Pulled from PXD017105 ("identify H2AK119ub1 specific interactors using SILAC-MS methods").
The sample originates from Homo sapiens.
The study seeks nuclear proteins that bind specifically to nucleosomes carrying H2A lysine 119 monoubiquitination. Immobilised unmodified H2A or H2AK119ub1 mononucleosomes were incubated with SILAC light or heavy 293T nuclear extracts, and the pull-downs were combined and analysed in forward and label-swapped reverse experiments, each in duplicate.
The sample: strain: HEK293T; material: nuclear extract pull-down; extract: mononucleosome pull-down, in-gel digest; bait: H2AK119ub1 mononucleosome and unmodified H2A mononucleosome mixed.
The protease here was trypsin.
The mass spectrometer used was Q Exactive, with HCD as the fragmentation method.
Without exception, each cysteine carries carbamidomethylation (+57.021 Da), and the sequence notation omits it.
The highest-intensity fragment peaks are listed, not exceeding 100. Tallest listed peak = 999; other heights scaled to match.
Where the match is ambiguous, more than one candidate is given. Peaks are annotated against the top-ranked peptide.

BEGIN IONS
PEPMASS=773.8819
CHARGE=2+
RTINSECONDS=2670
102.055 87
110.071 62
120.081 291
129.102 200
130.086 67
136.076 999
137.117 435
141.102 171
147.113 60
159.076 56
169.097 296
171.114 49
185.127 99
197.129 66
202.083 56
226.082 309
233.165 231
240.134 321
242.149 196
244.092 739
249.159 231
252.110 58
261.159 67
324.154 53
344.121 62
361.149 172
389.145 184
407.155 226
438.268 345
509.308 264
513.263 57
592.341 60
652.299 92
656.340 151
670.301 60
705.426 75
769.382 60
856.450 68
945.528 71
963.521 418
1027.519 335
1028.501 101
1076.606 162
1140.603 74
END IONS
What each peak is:
185.127 → y1 +R(+10)
242.149 → y2 +G
438.268 → y4 +PV
509.308 → y5 +A
656.340 → y6 +M(ox)
856.450 → y8 +SL
1027.519 → y10 +GN
1140.603 → y11 +L
244.092 → b2 +EN
407.155 → b3 +Y
592.341 → y6-64
705.426 → y7-64
963.521 → y10-64
1076.606 → y11-64
226.082 → b2-18
389.145 → b3-18
102.055 → a1
141.102 → int(AP-28)
169.097 → int(AP)
171.114 → int(LG)
197.129 → int(PV)
202.083 → int(NS)
136.076 → Y immonium
Assignment: ENYLGNSLM(ox)APVGR(+10) (0.99)
Modified residues: oxidation on M9 and a heavy SILAC label on R14 | Elemental formula: C59[13C]6H105N15[15N]4O22S | Calculated monoisotopic mass: 1545.7485 Da | Error: +0.5 ppm | Share of listed intensity explained: 66% | Residues the ladder does not order: E1-N2, G5-N6, S7-L8, P11-V12